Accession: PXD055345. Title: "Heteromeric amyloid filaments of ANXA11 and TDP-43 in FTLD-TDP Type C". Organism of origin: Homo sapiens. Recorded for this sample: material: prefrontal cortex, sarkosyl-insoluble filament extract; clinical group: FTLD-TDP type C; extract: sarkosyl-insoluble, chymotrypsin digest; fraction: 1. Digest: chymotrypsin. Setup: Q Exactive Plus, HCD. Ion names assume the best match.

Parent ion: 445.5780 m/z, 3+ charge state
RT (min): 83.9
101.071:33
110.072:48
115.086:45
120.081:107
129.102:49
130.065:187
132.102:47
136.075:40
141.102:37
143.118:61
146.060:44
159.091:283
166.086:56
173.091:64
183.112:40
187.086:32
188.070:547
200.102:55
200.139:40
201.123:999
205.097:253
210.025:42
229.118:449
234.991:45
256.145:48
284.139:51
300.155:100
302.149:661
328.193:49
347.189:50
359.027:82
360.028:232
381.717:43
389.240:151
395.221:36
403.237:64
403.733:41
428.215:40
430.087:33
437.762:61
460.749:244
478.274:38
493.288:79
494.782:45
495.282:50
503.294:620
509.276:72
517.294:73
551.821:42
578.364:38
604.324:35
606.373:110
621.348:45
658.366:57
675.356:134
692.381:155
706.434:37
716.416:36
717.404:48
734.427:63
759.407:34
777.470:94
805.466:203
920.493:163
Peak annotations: immonium Q 101.07, immonium H 110.07, immonium W 159.09, y(1)-H2O 187.09, int. AQ 200.10, a(2) 201.12, y(1) 205.10, b(2) 229.12, y(2)-H2O 284.14, b(3) 300.16, y(2) 302.15, b(6)++ 347.19, b(7)-NH3++ 395.22, b(7)++ 403.73, b(4) 428.22, b(9)++ 460.75, b(10)++ 517.29, b(6)-H2O 675.36, b(9) 920.49
Ranking: {"DLAQKHLGGIPW": "almost certain, 99%"}
Formula: C62H95N17O16 | Calculated mass: 1333.7143 Da | Explained intensity: 48% | Cleavages seen: 8 of 11 | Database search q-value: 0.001 | Source protein: Cytochrome b-c1 complex subunit 1, mitochondrial (UQCRC1, P31930) | Location: 244-255 | Species: Homo sapiens | Order taken from the database: D1-L2, K5-H6